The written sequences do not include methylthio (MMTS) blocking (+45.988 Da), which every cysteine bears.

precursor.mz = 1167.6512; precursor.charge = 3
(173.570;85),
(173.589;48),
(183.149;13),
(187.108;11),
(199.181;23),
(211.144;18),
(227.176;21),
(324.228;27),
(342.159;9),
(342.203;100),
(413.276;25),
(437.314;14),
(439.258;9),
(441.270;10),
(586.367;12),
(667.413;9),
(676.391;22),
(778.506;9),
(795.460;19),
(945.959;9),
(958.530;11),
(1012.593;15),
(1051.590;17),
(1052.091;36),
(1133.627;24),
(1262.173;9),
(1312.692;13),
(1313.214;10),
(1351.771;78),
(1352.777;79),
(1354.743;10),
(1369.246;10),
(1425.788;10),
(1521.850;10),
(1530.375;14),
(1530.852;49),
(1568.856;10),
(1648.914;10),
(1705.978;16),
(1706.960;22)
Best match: LLDVPILLTEQ(deam)YPEGLGPTVPELGAQGIRPVSK
Reliability: 0.50
Observed mass: 3499.932 Da
Assignments:
(173.570;85) <?>,
(173.589;48) <?>,
(183.149;13) <internal-PI-CO>,
(187.108;11) <internal-VS>,
(199.181;23) <a2>,
(211.144;18) <internal-PI>,
(227.176;21) <b2>,
(324.228;27) <internal-PIL>,
(342.159;9) <?>,
(342.203;100) <b3>,
(413.276;25) <a4>,
(437.314;14) <internal-PILL>,
(439.258;9) <internal-VPEL>,
(441.270;10) <b4>,
(586.367;12) <y5>,
(667.413;9) <?>,
(676.391;22) <y13²⁺>,
(778.506;9) <?>,
(795.460;19) <?>,
(945.959;9) <?>,
(958.530;11) <?>,
(1012.593;15) <y10>,
(1051.590;17) <y21²⁺>,
(1052.091;36) <y21²⁺ iso1>,
(1133.627;24) <?>,
(1262.173;9) <y24²⁺>,
(1312.692;13) <y25²⁺>,
(1313.214;10) <?>,
(1351.771;78) <y13>,
(1352.777;79) <y13 iso1>,
(1354.743;10) <?>,
(1369.246;10) <y26²⁺>,
(1425.788;10) <y27²⁺>,
(1521.850;10) <y29-H2O²⁺>,
(1530.375;14) <?>,
(1530.852;49) <y29²⁺>,
(1568.856;10) <?>,
(1648.914;10) <y16>,
(1705.978;16) <y17>,
(1706.960;22) <?>

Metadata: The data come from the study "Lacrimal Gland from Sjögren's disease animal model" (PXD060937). Sample source (organism): Mus musculus. Recorded for this sample: material: lacrimal gland; strain: NOR/LtJ (NOD-derived); health: Sjögren's disease model (dry eye); time: 38 weeks of age; extract: urea lysate, S-Trap tryptic digest. Digested with trypsin. Fragmentation was carried out by HCD, with Orbitrap Fusion ETD as the instrument.